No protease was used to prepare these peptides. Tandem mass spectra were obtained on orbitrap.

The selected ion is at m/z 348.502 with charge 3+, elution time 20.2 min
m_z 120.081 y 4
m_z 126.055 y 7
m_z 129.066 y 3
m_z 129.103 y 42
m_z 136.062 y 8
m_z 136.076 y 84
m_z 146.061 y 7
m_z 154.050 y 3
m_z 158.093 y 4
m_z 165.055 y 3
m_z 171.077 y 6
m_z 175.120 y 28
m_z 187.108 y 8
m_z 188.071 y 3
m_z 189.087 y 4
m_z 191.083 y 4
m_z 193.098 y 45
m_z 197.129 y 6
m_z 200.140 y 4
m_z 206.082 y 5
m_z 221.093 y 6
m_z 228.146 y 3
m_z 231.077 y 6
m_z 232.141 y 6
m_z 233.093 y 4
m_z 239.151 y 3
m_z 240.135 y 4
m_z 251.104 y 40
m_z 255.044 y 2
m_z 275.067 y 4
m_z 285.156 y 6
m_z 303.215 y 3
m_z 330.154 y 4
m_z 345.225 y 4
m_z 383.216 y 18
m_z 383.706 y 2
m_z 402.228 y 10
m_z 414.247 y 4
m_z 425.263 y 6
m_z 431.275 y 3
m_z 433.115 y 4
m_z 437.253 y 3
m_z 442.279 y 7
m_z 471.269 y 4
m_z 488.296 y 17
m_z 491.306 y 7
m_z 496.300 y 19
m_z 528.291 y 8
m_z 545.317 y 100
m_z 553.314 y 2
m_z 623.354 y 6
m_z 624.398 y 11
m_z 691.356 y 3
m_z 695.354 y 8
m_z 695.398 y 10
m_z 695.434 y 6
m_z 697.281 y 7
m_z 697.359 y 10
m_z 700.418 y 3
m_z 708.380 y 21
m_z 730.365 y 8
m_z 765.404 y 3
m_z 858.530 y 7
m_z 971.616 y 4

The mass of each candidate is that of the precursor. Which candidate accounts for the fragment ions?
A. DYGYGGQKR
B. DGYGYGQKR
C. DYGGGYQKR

A

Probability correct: 99%
Assigned peaks: 136.076 (imm Y), 158.093 (y(1)-NH3), 175.120 (y(1)), 193.098 (internal YG-CO), 221.093 (internal YG), 251.104 (a(2)), 303.215 (y(2)), 414.247 (y(3)-NH3), 431.275 (y(3)), 471.269 (y(4)-NH3), 488.296 (y(4)), 528.291 (y(5)-NH3), 545.317 (y(5)), 691.356 (y(6)-NH3), 708.380 (y(6)), 765.404 (y(7))